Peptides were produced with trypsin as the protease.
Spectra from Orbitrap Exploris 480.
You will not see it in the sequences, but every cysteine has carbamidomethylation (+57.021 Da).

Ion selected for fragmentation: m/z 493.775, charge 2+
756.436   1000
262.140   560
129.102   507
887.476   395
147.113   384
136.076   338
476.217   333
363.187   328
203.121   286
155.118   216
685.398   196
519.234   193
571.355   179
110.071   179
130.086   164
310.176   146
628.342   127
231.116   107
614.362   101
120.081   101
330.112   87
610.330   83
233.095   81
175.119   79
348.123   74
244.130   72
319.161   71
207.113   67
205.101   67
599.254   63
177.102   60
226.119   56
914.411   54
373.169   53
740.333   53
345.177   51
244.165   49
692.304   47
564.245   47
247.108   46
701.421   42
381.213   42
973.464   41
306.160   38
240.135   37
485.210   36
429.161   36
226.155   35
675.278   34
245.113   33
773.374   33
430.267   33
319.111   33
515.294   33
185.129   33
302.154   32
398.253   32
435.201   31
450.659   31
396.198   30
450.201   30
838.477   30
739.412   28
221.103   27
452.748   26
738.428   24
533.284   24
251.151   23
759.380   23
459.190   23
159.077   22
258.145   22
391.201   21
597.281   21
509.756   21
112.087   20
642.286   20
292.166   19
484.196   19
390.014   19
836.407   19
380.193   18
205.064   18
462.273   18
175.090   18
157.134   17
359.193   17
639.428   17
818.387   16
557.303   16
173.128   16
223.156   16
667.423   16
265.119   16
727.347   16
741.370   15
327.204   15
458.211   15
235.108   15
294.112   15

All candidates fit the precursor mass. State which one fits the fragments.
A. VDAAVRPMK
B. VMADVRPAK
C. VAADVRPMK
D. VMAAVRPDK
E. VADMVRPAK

D: VMAAVRPDK.

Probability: 0.99
Peak annotations: imm R-NH3 at 112.09; y1-H2O at 129.10; y1-NH3 at 130.09; y1 at 147.11; a2 at 203.12; b2 at 231.12; y2-H2O at 244.13; y2-NH3 at 245.11; y2 at 262.14; b3 at 302.15; y3 at 359.19; int AAVR at 398.25; y4 at 515.29; y5 at 614.36; y6 at 685.40; y7-H2O at 738.43; y7-NH3 at 739.41; y7 at 756.44; y8 at 887.48
Likely co-fragmented peptide: M[Oxidation]HAQILEK (2+, m/z 493.26): b4 at 484.20; b5 at 597.28; y6 at 701.42; y7 at 838.48